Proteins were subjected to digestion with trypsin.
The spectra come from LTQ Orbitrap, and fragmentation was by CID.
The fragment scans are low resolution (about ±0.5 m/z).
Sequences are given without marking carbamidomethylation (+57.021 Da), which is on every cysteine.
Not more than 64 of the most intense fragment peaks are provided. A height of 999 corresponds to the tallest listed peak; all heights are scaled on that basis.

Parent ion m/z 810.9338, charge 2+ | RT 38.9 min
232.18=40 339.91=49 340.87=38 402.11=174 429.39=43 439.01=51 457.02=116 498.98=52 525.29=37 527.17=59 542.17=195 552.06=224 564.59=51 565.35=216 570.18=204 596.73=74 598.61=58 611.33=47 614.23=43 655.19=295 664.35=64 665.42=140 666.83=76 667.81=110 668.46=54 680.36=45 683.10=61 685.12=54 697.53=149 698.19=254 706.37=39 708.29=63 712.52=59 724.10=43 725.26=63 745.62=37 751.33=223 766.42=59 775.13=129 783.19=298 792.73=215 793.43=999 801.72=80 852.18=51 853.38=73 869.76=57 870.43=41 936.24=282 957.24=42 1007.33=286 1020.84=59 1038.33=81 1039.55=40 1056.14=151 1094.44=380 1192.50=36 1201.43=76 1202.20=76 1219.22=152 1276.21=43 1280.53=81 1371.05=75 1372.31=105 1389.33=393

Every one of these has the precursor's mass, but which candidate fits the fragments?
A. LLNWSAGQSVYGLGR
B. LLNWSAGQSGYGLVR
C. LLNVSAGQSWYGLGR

Answer: A

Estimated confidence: confident, 99%
Annotation: y2 (232.18) | y4 (402.11) | b4 (527.17) | y5 (565.35) | b5 (614.23) | y6 (664.35) | b6 (685.12) | y13²⁺ (698.19) | b7-H2O (724.10) | b7-NH3 (725.26) | y7 (751.33) | prec-H2O²⁺ (801.72) | b8-H2O (852.18) | b8-NH3 (853.38) | b8 (870.43) | y9 (936.24) | b9 (957.24) | y10 (1007.33) | b10-H2O (1038.33) | y11 (1094.44) | b11-H2O (1201.43) | b11 (1219.22) | y12 (1280.53) | b13 (1389.33)